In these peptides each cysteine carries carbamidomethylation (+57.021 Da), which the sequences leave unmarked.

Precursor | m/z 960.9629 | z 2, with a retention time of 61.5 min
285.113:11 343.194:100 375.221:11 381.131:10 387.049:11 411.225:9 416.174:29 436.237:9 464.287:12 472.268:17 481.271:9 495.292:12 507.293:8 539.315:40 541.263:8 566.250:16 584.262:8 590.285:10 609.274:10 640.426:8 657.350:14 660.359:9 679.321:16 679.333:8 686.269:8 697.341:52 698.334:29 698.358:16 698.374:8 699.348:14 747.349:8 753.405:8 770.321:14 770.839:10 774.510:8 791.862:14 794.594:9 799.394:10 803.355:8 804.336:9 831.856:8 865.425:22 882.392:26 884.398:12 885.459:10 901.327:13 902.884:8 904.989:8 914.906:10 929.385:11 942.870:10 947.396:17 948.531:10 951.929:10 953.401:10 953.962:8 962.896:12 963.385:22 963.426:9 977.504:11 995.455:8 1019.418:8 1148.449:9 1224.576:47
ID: ESQAPALPAQEEMPVPLGG
Certainty: 0.90
PTMs: none
Molecular formula: C83H133N21O29S
Calculated mass: 1919.9299 Da
Error: -9.7 ppm
Intensity explained: 36%
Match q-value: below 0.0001
Measured neutral mass: 1919.911 Da
Interpreted peaks:
* 343.194 = y4
* 416.174 = b4
* 539.315 = y6
* 566.250 = b6-H2O
* 584.262 = b6
* 679.333 = b7-H2O
* 686.269 = int PAQEEM
* 697.341 = b7
* 799.394 = y8
* 865.425 = b9
* 1224.576 = y12

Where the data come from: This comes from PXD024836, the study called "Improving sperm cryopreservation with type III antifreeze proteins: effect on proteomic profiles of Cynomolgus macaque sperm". Conditions of this sample: organism: Macaca fascicularis; material: sperm. The sample was digested using trypsin. MS instrument: timsTOF Pro.